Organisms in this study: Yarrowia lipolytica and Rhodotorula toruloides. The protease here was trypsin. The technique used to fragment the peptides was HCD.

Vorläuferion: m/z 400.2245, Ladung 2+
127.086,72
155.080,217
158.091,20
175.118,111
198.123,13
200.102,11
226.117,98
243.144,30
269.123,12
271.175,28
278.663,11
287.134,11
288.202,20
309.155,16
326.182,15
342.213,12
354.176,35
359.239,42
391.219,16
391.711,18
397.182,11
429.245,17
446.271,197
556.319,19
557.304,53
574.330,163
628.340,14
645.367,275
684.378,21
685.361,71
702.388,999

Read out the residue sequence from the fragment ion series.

The uncharged mass of the precursor at m/z 400.2245 (2+) is 798.434 Da.

y series, reading in from the C-terminus, initial value water plus a proton (19.018):
y1 175.118: +156.100 = R
y2 288.202: +113.084 = L/I
y3 359.239: +71.037 = A
y4 446.271: +87.032 = S
y5 574.330: +128.059 = Q
y6 645.367: +71.037 = A
y7 702.388: +57.021 = G
MH+ minus the last y ion: 97.05 = P

b ladder from the N-terminus, baseline proton = 1.007:
b2 155.080: +154.073 = a gap that fits G + P (order open)
b3 226.117: +71.037 = A
b4 354.176: +128.059 = Q

The spectrum matches PGAQSALR, whose calculated mass is 798.435 Da. These steps cannot tell L from I.

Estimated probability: 99%
Ion assignments: 702.388 is y7, 645.367 is y6, 155.080 is b2, 446.271 is y4, 574.330 is y5, 175.118 is y1, 226.117 is b3, 127.086 is a2, 685.361 is y7-NH3, 557.304 is y5-NH3, 359.239 is y3, 354.176 is b4, 271.175 is y2-NH3, 684.378 is y7-H2O, 158.091 is y1-NH3, 288.202 is y2, 556.319 is y5-H2O, 391.711 is precursor-NH3++, 429.245 is y4-NH3, 391.219 is precursor-H2O++, 326.182 is a4, 628.340 is y6-NH3, 198.123 is a3, 269.123 is int(AQS-H2O), 342.213 is y3-NH3, 287.134 is int(AQS), 200.102 is int(AQ), 278.663 is y5-H2O++